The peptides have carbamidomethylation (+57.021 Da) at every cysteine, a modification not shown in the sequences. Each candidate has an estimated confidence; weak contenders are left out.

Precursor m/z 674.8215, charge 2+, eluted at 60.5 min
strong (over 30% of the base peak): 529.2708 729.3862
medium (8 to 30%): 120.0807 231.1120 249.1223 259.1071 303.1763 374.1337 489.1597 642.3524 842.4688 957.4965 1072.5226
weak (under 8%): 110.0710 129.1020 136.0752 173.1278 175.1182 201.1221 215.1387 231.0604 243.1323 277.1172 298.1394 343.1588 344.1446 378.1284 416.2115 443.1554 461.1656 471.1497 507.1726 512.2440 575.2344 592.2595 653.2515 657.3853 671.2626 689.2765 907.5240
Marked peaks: 175.12 y1 +R; 303.18 y2 +Q; 529.27 y4 +PE; 642.35 y5 +I; 729.39 y6 +S; 842.47 y7 +L; 957.50 y8 +D; 1072.52 y9 +D; 277.12 b2 +EF; 507.17 b4 +DD; 512.24 y4-NH3; 259.11 b2-H2O; 374.13 b3-H2O; 489.16 b4-H2O; 689.28 b6-H2O; 249.12 a2; 173.13 int(LS-CO); 201.12 int(LS); 231.06 int(DD); 344.14 int(DDL); 378.13 int(FDD); 120.08 imm(F)
Possible sequences:
* EFDDLSIPEQR 0.99
PTMs: none | Mass error: -1.6 ppm | Bond coverage: 8 of 10 | Taxon: Nasonia vitripennis | Observed mass: 1347.628 Da | Order not shown by the fragments: E1-F2, P8-E9

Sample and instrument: The sample originates from Nasonia vitripennis. Digestion protease: trypsin. The instrument in this experiment was Q Exactive HF.